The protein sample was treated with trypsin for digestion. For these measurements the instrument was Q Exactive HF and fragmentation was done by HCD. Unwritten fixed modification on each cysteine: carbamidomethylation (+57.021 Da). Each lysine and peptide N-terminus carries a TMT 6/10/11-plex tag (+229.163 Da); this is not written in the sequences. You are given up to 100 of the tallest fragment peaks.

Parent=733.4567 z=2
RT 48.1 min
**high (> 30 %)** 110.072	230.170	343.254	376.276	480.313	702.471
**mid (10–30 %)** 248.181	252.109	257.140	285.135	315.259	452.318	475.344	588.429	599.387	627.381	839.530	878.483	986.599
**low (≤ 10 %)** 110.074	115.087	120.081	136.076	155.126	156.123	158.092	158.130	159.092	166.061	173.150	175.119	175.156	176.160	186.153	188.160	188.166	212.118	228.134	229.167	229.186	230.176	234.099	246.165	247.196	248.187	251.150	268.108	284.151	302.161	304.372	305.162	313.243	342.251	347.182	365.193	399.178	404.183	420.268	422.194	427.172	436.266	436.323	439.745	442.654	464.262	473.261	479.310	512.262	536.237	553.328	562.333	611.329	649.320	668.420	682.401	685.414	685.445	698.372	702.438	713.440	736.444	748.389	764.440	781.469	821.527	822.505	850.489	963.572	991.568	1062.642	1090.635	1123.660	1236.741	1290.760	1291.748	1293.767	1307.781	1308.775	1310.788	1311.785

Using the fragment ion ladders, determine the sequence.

The precursor m/z of 733.4567 at charge 2+ translates to a neutral mass of 1464.899 Da.

y-ion series, C-terminus onward, starting at 19.018 (water plus a proton):
y1 376.276: +357.258 = K(+229.16)
y2 475.344: +99.068 = V
y3 588.429: +113.085 = L/I
y4 702.471: +114.042 = N
y5 839.530: +137.059 = H
y6 986.599: +147.069 = F
y7 1123.660: +137.061 = H
From: last y ion; to: whole peptide (MH+); difference: 342.25 = L/I with the terminal +229.16

From a start of one proton (1.007), the b ions read from the N-terminal end:
b1 343.254: +342.247 = L/I with the terminal +229.16
b2 480.313: +137.059 = H
b3 627.381: +147.068 = F
b4 764.440: +137.059 = H
b5 878.483: +114.043 = N
b6 991.568: +113.085 = L/I
b7 1090.635: +99.067 = V
Gap from the last b ion to MH+ - H2O: 357.26 = K(+229.16)

The match is LHFHNLVK (calculated mass 1464.897 Da). The masses do not tell L from I, so that choice is not read from the ladders.

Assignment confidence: near certain
Fragment ions: 230.17 whole tag; 343.25 b(1); 376.28 y(1); 480.31 b(2); 110.07 Imm-H; 702.47 y(4); 315.26 a(1); 839.53 y(5); 475.34 y(2); 285.14 internal HF; 588.43 y(3); 452.32 a(2); 627.38 b(3); 878.48 b(5); 599.39 a(3); 257.14 internal HF-CO; 252.11 internal HN; 986.60 y(6); 991.57 b(6); 764.44 b(4); 399.18 internal FHN; 736.44 a(4); 1123.66 y(7); 685.45 y(4)-NH3; 365.19 internal HNL; 963.57 a(6); 464.26 internal HNLV; 1090.64 b(7); 512.26 internal FHNL; 850.49 a(5); 420.27 y(5)^2; 536.24 internal HFHN; 822.51 y(5)-NH3; 1062.64 a(7); 439.75 b(5)^2; 228.13 internal NL; 120.08 Imm-F; 562.33 y(7)^2; 422.19 internal HFH